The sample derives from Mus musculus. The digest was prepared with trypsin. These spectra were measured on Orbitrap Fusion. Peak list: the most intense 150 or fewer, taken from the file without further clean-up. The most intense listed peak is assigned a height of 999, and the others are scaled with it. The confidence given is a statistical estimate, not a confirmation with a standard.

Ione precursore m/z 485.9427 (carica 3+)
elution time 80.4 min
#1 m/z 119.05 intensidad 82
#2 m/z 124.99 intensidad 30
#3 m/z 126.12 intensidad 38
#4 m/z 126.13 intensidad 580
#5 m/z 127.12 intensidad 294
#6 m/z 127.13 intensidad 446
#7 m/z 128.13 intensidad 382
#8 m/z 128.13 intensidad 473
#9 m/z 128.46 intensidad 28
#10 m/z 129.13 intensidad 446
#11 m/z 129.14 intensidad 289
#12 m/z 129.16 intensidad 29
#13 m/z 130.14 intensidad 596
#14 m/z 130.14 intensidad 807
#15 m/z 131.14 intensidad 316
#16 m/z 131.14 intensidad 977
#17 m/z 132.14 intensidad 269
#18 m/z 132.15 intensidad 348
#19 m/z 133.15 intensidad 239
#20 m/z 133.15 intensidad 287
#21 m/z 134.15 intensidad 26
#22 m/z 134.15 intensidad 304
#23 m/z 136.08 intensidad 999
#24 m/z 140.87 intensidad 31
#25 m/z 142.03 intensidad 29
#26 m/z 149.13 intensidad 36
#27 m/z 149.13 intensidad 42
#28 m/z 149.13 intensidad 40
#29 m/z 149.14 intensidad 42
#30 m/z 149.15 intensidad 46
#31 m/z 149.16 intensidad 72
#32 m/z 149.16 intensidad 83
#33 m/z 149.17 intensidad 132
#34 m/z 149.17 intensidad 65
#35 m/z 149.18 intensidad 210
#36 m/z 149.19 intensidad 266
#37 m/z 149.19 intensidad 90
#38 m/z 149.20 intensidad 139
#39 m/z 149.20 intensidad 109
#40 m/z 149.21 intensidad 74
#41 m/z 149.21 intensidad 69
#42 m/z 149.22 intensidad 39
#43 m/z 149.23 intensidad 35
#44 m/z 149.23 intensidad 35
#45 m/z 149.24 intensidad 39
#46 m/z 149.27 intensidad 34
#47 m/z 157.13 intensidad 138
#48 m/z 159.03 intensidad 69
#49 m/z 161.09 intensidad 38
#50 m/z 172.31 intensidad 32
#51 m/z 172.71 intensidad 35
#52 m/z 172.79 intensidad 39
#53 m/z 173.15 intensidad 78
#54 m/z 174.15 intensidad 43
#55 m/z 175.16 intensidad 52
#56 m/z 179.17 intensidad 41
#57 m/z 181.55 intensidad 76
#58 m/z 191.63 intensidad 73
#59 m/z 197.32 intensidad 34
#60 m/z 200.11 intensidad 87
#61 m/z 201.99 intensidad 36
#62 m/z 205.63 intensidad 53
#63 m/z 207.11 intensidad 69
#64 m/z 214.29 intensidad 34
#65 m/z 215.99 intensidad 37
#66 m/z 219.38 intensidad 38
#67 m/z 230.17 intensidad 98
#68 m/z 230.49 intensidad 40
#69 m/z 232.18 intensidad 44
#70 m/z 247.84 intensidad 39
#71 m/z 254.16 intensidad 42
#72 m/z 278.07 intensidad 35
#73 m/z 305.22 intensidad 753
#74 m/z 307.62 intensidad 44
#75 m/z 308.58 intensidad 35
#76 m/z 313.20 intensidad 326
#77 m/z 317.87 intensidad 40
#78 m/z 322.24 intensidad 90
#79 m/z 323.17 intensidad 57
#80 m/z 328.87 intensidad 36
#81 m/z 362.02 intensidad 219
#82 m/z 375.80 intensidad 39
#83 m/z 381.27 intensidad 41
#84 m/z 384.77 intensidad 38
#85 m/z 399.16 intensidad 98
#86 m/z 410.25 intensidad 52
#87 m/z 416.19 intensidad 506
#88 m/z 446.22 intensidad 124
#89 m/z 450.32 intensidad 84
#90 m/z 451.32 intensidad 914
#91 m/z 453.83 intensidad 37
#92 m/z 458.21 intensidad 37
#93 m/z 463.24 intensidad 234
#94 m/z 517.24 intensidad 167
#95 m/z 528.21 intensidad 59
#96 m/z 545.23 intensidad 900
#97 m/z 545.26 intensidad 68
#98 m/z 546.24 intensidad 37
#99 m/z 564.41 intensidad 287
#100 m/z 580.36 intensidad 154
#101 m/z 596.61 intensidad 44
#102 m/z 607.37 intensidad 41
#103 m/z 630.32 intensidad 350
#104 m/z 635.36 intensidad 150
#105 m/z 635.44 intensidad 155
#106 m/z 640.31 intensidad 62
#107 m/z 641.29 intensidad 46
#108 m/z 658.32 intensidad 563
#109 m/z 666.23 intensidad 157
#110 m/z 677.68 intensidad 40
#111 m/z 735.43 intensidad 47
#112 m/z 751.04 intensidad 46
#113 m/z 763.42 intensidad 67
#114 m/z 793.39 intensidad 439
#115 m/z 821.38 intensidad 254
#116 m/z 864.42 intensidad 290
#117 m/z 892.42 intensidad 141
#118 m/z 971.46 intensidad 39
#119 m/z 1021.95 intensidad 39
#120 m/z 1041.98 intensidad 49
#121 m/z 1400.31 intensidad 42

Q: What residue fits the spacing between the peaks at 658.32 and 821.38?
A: Observed difference: 163.06. Matching residue: tyrosine (Y). Residue mass: 163.06.

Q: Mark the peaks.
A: 451.32 [y1+ +K(tmtpro)], 564.41 [y2+ +I], 635.44 [y3+ +A], 416.19 [b4+], 545.23 [b5+ +E], 658.32 [b6+ +L], 821.38 [b7+ +Y], 892.42 [b8+ +A], 399.16 [b4-NH3+], 528.21 [b5-NH3+], 640.31 [b6-H2O+], 641.29 [b6-NH3+], 517.24 [a5+], 630.32 [a6+], 793.39 [a7+], 864.42 [a8+], 136.08 [immonium Y], 305.22 [intact tag], 126.12 [reporter], 126.13 [reporter], 127.12 [reporter], 127.13 [reporter], 128.13 [reporter], 128.13 [reporter], 129.13 [reporter], 129.14 [reporter], 130.14 [reporter], 130.14 [reporter], 131.14 [reporter], 131.14 [reporter], 132.14 [reporter], 132.15 [reporter], 133.15 [reporter], 133.15 [reporter], 134.15 [reporter], 134.15 [reporter], 546.24 [b5+ 13C]

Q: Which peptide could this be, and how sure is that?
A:
* RGSDELYAIK(tmtpro) (near certain)